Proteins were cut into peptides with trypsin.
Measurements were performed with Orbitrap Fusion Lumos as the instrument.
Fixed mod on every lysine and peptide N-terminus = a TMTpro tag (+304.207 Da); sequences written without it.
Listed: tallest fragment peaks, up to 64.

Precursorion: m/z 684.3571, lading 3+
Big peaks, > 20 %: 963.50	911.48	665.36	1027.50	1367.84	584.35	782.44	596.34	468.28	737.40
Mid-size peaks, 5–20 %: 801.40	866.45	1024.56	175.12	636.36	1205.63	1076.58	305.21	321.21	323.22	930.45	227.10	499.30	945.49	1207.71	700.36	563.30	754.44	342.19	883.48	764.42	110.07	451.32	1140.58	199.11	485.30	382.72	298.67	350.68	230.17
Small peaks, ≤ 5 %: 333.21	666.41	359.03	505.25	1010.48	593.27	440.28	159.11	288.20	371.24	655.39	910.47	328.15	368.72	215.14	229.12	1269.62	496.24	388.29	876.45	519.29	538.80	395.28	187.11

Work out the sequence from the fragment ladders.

The precursor m/z of 684.3571 at charge 3+ translates to a neutral mass of 2050.049 Da.

y series (read from the C-terminus; start 19.018, water plus a proton):
y1 175.12: +156.10 = R
y2 288.20: +113.08 = L/I
y4 563.30: +275.10 = a gap consistent with M(+15.99) + Q
y5 700.36: +137.06 = H
y6 801.40: +101.04 = T
y7 930.45: +129.05 = E
y8 1027.50: +97.05 = P
y9 1140.58: +113.08 = L/I
y10 1269.62: +129.04 = E
Spacing between the final y ion and MH+: 781.44 = a gap (residues unknown)

b series, read from the N-terminus, starting from a proton (1.007):
b1 468.28: +467.27 = Y with the terminal +304.21
b2 596.34: +128.06 = Q
b4 782.44: +186.10 = a gap consistent with S + V
b5 911.48: +129.04 = E
b6 1024.56: +113.08 = L/I

Reading, N- to C-terminus: YQ[186.10]ELPETH[275.10]LR (unresolved stretches are given as masses). Mass does not tell L from I, so L stands for either.

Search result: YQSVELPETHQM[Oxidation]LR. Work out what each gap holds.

Gap 186.10 -> SV (186.100)
Gap 275.10 -> QM[Oxidation] (275.094)
Whole peptide: calculated 2050.048 Da, measured 2050.049.

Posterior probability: 0.99
Fragment matches: 110.07 immonium H; 159.11 internal-SV-CO; 175.12 y1; 187.11 internal-SV; 199.11 internal-PE-CO; 227.10 internal-PE; 229.12 internal-VE; 288.20 y2; 305.21 tag ion; 328.15 internal-PET; 350.68 y5(2+); 371.24 y3-CH4SO; 440.28 a1; 468.28 b1; 499.30 y4-CH4SO; 505.25 y8-H2O(2+); 563.30 y4; 593.27 internal-PETHQ; 596.34 b2; 636.36 y5-CH4SO; 665.36 b3-H2O; 700.36 y5; 737.40 y6-CH4SO; 754.44 a4; 764.42 b4-H2O; 782.44 b4; 801.40 y6; 866.45 y7-CH4SO; 883.48 a5; 911.48 b5; 930.45 y7; 963.50 y8-CH4SO; 1010.48 y8-NH3; 1024.56 b6; 1027.50 y8; 1076.58 y9-CH4SO; 1140.58 y9; 1205.63 y10-CH4SO; 1269.62 y10